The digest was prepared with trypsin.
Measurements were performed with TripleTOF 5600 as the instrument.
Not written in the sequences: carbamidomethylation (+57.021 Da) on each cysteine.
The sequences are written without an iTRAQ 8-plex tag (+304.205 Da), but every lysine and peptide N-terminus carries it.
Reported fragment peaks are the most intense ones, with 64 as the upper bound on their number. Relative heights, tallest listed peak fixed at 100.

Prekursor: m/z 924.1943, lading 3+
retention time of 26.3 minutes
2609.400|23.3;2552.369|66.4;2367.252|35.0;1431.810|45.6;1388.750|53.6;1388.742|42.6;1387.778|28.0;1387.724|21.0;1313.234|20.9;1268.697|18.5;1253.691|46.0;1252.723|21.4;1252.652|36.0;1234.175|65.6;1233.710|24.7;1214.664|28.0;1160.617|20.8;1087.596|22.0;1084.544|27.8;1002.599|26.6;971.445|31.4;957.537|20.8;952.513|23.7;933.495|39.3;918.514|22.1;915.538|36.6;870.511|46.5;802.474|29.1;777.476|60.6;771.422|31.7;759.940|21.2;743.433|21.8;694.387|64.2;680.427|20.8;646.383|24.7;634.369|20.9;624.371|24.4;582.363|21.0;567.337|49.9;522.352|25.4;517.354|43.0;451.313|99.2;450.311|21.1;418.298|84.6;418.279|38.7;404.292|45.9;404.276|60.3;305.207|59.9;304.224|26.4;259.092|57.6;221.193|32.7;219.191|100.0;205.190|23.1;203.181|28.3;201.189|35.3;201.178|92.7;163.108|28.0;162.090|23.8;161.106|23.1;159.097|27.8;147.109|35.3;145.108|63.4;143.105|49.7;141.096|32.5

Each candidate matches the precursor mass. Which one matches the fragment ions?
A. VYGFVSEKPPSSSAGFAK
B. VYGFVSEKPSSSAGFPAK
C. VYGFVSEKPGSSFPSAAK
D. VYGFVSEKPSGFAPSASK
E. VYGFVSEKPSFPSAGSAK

The answer is VYGFVSEKPGSSFPSAAK, option C. Totals of matched b and y ions: 11 for A, 11 for B, 13 for C, 10 for D and 11 for E.

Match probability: 99%
Assignments:
404.276 b1
451.313 y1
522.352 y2
567.337 b2
624.371 b3
680.427 y4
743.433 a4
759.940 b8(2+)
771.422 b4
777.476 y5
870.511 b5
918.514 parent-NH3(3+)
957.537 b6
1160.617 b17(2+)
1252.652 y10
2367.252 y17